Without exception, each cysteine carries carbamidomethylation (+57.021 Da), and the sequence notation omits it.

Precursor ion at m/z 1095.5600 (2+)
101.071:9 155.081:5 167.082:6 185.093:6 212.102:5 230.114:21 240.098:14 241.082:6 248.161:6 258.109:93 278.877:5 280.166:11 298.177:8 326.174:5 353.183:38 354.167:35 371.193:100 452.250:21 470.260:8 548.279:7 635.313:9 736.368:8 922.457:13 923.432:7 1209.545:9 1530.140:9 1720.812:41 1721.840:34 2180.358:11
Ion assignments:
248.161  y2
548.279  y4
635.313  y5
736.368  y6
922.457  y7
1209.545  y10
258.109  b2
371.193  b3
470.260  b4
240.098  b2-H2O
241.082  b2-NH3
353.183  b3-H2O
354.167  b3-NH3
452.250  b4-H2O
101.071  a1
230.114  a2
167.082  internal PS-H2O
185.093  internal PS
280.166  internal PSL-H2O
298.177  internal PSL
Peptide call: QELVPSLLTASEWTSWNTK, very strong, 99%
Modifications: none | Elemental formula: C99H152N24O32 | Theoretical neutral mass: 2189.1004 Da | Cleavages seen: 9 of 18 | Protein match: Transcription elongation factor GreA (greA, S5ZYJ4) | Position in protein: 390-408 | Residues the ladder does not order: Q1-E2, P5-T9, A10-E12, W16-N17, T18-K19

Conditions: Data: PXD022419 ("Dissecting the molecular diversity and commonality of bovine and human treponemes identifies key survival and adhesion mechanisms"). The digestion used trypsin. Instrument | Q Exactive.